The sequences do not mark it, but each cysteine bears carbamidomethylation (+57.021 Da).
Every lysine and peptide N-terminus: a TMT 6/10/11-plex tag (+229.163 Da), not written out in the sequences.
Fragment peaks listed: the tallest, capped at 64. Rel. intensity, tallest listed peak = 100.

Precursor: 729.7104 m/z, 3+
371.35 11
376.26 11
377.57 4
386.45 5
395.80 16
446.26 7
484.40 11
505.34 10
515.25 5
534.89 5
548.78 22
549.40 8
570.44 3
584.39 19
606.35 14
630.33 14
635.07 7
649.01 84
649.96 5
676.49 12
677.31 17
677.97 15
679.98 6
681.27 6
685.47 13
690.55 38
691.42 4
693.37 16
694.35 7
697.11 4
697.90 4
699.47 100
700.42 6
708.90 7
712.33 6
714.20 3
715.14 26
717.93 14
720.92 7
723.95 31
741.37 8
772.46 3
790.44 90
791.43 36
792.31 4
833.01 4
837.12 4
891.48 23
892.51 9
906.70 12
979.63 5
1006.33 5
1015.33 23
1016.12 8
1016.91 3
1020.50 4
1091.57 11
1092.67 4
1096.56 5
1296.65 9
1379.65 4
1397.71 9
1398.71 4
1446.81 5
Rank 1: REPEPEEAETPSTEK
Est. probability: 99%
Modified residues: only the fixed ones; Explained intensity: 65%; Backbone bonds with an ion: 11 of 14; Observed mass: 2186.109 Da; Residues the ladder does not order: R1-E2, P3-E4, P5-E6
Marked peaks:
376.26 → y1
505.34 → y2
606.35 → y3
693.37 → y4
790.44 → y5
395.80 → y5(2+)
891.48 → y6
446.26 → y6(2+)
1020.50 → y7
1091.57 → y8
1446.81 → y11
837.12 → y13(2+)
515.25 → b2
741.37 → b4
371.35 → b4(2+)
484.40 → b6(2+)
1096.56 → b7
548.78 → b7(2+)
1296.65 → b9
649.01 → b9(2+)
1397.71 → b10
699.47 → b10(2+)
906.70 → b14(2+)
772.46 → y5-H2O
1379.65 → b10-H2O
690.55 → b10-H2O(2+)
833.01 → b13-H2O(2+)
584.39 → a3 or b8(2+)
694.35 → y4 isotope
892.51 → y6 isotope
1092.67 → y8 isotope
1398.71 → b10 isotope

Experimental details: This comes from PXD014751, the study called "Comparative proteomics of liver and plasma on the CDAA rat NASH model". The biological source of the sample is Rattus norvegicus. Conditions of this sample: strain: Han Wistar (RjHan:WI); time: 12 weeks on diet; diet: CDAA and CSAA animals mixed in one TMT plex. Digestion enzyme: trypsin. Measured on Orbitrap Fusion Lumos (CID). The fragment scans are low resolution (about ±0.5 m/z).